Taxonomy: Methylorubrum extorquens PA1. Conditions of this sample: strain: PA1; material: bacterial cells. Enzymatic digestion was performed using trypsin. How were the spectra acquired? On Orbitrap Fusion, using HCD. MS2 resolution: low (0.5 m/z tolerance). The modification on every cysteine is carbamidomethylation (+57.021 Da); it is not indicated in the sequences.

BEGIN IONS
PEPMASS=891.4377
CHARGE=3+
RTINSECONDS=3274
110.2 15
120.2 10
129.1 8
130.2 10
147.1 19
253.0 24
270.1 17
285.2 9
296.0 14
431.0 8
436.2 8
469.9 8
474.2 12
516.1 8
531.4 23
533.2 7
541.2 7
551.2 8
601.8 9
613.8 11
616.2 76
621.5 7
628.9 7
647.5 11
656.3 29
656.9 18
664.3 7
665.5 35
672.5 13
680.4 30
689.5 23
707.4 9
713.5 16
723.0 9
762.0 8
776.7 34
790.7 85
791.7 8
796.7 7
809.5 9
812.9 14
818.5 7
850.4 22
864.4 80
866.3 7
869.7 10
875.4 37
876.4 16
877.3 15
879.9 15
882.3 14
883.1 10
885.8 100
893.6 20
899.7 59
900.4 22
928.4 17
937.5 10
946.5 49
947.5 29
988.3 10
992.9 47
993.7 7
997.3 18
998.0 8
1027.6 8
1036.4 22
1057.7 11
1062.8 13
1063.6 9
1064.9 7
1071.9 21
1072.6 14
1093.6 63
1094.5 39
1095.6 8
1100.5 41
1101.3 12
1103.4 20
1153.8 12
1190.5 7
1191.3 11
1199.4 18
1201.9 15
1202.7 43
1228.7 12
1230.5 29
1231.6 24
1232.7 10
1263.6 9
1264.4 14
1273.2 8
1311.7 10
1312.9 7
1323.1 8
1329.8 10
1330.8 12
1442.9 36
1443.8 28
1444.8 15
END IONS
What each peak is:
  147.1 y1 +K
  474.2 y4 +PTE
  531.4 y5 +G
  689.5 y7 +SA
  818.5 y8 +E
  875.4 y9 +G
  946.5 y10 +A
  1093.6 y11 +F
  1230.5 y12 +H
  672.5 y13^2 +L
  723.0 y14^2 +T
  796.7 y15^2 +F
  997.3 y20^2
  1103.4 y22^2 +PD
  1153.8 y23^2 +T
  270.1 b2 +LR
  680.4 b6
  809.5 b7 +E
  937.5 b9 +GA
  541.2 b11^2 +GS
  1228.7 b12 +F
  1329.8 b13 +T
  665.5 b13^2
  1442.9 b14 +L
  790.7 b15^2 +H
  899.7 b17^2 +FA
  992.9 b19^2 +GE
  1071.9 b21^2 +SA
  1100.5 b22^2 +G
  1199.4 b24^2 +PT
  1263.6 b25^2 +E
  130.2 y1-NH3
  1311.7 b13-H2O
  1062.8 b21-H2O^2
  616.2 y12^2 or y19-H2O^3
  885.8 parent-H2O^3
  110.2 imm. H
  120.2 imm. F
  876.4 y9 13C
  947.5 y10 13C
  1094.5 y11 13C
  1231.6 y12 13C
  1312.9 b13-H2O 13C
  1443.8 b14 13C
Potential peptides:
* LRPTPDEGAGSFTLHFAGESAGPTEK - high
Modified residues: none
Chemical formula: C117H178N32O40
Theoretical neutral mass: 2671.2878 Da
Precursor mass error: +1.3 ppm
From protein: AMP-binding protein (KEC54_12170, A0AAX3WL43)
Protein positions: 144-169
Organism: Methylorubrum extorquens
Order not fixed by the main ion series: L1-R2, P5-D6, G8-A9, G10-S11, S20-A21, P23-T24